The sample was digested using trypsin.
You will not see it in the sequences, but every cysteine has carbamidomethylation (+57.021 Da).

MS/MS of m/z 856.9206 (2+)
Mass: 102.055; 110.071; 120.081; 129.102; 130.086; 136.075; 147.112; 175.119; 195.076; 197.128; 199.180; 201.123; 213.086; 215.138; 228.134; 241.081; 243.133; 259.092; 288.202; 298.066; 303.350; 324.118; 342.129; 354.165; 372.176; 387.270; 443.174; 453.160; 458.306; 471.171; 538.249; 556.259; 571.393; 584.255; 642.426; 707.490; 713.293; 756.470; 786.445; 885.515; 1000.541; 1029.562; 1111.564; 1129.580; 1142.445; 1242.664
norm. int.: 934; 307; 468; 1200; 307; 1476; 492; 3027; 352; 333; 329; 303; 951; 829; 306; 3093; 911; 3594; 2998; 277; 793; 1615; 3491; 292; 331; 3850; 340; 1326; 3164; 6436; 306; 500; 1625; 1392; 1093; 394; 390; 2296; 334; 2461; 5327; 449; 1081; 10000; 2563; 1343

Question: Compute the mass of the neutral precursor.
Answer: Take the m/z, subtract 1.00728, multiply what remains by 2, and you get 1711.827 Da.

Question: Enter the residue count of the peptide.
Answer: Residues: 15.

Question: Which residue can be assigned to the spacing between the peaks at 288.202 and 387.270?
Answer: The difference is 99.068, which corresponds to valine (V), residue mass 99.068.

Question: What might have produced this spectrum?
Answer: [Gln->pyro-Glu]-QTEEIEDENALAVIR
Reliability: near certain

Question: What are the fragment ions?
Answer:
175.119: y1
288.202: y2
387.270: y3
458.306: y4
571.393: y5
642.426: y6
756.470: y7
885.515: y8
1000.541: y9
1129.580: y10
1242.664: y11
213.086: b2
342.129: b3
471.171: b4
584.255: b5
713.293: b6
1142.445: b10
1111.564: y10-H2O
195.076: b2-H2O
324.118: b3-H2O
453.160: b4-H2O
443.174: a4
556.259: a5
215.138: int EI-CO
241.081: int EE-H2O
243.133: int EI
259.092: int EE
354.165: int EEI-H2O
372.176: int EEI
102.055: imm(E)

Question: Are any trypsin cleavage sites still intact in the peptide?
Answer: It has none.

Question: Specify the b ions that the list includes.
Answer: b2, b3, b4, b5, b6 and b10.